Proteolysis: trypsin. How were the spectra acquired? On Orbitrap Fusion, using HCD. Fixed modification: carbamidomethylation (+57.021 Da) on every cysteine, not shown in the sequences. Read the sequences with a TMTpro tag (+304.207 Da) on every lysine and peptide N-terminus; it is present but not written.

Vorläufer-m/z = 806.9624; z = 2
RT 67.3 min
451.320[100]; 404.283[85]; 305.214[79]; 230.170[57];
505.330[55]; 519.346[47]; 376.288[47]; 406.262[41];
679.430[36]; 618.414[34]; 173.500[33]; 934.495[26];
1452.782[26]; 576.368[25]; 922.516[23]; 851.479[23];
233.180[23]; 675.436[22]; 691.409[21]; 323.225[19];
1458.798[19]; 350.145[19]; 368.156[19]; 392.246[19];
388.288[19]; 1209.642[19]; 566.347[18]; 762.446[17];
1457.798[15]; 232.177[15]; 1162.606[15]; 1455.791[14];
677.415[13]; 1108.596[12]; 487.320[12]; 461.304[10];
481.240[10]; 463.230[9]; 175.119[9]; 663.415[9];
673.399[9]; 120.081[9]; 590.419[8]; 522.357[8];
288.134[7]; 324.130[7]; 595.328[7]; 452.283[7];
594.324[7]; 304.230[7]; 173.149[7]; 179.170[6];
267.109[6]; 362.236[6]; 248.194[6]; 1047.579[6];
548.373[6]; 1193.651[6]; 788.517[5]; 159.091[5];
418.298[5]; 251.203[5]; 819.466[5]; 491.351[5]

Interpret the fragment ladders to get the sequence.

Given a precursor m/z of 806.9624 and a charge of 2+, the neutral mass equals 1611.910 Da.

Starting from water plus a proton (19.018), the y series reads from the C-terminus:
y1 451.320: +432.302 = K(+304.21)
y2 566.347: +115.027 = D
y3 679.430: +113.083 = L/I
y5 851.479: +172.049 = tentatively D + G, order unknown
y6 922.516: +71.037 = A
y7 1108.596: +186.080 = W
y8 1209.642: +101.046 = T
From the last y ion up to MH+: 403.28 = V with the terminal +304.21

b series, N-terminal end first, starting from the mass of a proton (1.007):
b1 404.283: +403.276 = V with the terminal +304.21
b2 505.330: +101.047 = T
b3 691.409: +186.079 = W
b4 762.446: +71.037 = A
b5 819.466: +57.020 = G
b6 934.495: +115.029 = D
b7 1047.579: +113.084 = L/I
b8 1162.606: +115.027 = D
From the last b ion to the whole peptide (MH+ - H2O): 432.30 = K(+304.21)

Peptide: VTWAGDLDK | calculated mass: 1611.912 Da. Telling L from I takes more than these masses.

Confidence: confident
Marked peaks: imm W (159.091), TW internal (288.134), cleaved tag (305.214), a1 (376.288), b1 (404.283), y1 (451.320), b2-H2O (487.320), b2 (505.330), y2 (566.347), a3 (663.415), b3-H2O (673.399), y3 (679.430), b3 (691.409), b4 (762.446), b5 (819.466), y5 (851.479), y6 (922.516), b6 (934.495), b7 (1047.579), y7 (1108.596), b8 (1162.606), y8 (1209.642)